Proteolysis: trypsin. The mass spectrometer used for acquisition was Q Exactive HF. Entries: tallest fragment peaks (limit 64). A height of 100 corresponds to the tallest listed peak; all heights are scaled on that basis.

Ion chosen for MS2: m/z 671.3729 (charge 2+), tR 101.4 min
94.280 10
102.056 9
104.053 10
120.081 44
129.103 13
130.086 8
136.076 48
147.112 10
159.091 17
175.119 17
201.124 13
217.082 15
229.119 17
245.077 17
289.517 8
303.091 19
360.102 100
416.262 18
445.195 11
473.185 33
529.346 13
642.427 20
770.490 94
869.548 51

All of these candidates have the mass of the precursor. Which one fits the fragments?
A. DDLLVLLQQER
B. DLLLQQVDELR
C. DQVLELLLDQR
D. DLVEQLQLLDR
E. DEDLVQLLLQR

(E)
How many b and y ions does each candidate match? 1 for A, 2 for B, 1 for C, 2 for D and 9 for E.

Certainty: 99%
Assignments: 175.119 y1; 416.262 y3; 529.346 y4; 642.427 y5; 770.490 y6; 869.548 y7; 245.077 b2; 360.102 b3; 473.185 b4; 217.082 a2; 445.195 a4; 201.124 int. DL-CO; 229.119 int. DL; 102.056 imm E